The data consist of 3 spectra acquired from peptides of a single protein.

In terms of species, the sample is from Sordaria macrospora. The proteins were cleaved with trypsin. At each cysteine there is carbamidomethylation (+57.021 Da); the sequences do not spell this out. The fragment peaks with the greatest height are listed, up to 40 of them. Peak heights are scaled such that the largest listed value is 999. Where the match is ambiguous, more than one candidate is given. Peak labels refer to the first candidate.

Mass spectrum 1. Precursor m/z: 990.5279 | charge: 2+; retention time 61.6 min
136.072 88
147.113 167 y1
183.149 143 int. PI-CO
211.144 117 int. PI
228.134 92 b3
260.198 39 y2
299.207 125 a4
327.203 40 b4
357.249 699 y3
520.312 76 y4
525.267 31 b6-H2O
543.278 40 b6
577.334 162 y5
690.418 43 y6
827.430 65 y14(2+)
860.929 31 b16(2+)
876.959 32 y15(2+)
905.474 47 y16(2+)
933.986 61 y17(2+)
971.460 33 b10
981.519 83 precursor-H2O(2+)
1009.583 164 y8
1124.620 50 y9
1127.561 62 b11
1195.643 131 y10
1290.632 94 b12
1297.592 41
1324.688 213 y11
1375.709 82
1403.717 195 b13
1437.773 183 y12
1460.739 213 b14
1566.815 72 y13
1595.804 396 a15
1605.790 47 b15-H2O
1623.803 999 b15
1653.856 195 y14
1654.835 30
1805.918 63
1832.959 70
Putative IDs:
1. LGGVSELEADRYLGYPIK | secure, 99%

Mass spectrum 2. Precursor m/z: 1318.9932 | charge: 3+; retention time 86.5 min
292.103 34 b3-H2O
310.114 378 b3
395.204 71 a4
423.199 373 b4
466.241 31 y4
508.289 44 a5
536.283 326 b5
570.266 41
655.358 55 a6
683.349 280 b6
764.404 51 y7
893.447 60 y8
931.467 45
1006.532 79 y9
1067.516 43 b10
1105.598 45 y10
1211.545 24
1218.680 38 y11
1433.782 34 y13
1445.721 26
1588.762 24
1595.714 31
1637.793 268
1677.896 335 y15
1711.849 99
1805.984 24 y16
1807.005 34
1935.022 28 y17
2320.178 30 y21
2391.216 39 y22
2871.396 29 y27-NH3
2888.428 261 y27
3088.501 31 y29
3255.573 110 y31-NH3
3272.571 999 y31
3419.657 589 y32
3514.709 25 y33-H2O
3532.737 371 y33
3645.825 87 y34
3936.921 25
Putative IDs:
1. DGHIIFPSAEPAAEEAGAEQEKPFSQLVIENALGYAR | secure, 99%

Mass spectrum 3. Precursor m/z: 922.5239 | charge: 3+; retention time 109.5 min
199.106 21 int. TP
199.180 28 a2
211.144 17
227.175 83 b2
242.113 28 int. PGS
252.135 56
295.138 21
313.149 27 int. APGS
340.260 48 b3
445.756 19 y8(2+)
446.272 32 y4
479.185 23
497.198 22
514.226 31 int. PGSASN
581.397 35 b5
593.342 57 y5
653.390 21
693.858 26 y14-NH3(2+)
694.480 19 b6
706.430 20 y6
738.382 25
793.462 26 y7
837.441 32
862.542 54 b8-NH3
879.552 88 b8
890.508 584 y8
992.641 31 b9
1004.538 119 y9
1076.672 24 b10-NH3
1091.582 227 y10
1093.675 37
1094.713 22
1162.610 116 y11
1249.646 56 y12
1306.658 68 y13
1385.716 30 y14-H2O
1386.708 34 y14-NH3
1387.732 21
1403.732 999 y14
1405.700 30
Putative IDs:
1. LLLLQLNALTPTAPGSASNPSLFSLAR | secure, 99%

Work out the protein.
CSN8/PSMD8/EIF3K domain-containing protein (SMACR_03534, A0A8S9A2V4).

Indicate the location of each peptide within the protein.
LLLLQLNALTPTAPGSASNPSLFSLAR (34-60), LGGVSELEADRYLGYPIK (146-163), DGHIIFPSAEPAAEEAGAEQEKPFSQLVIENALGYAR (246-282).

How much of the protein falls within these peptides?
They cover 28% of the protein, 82 of its 288 residues.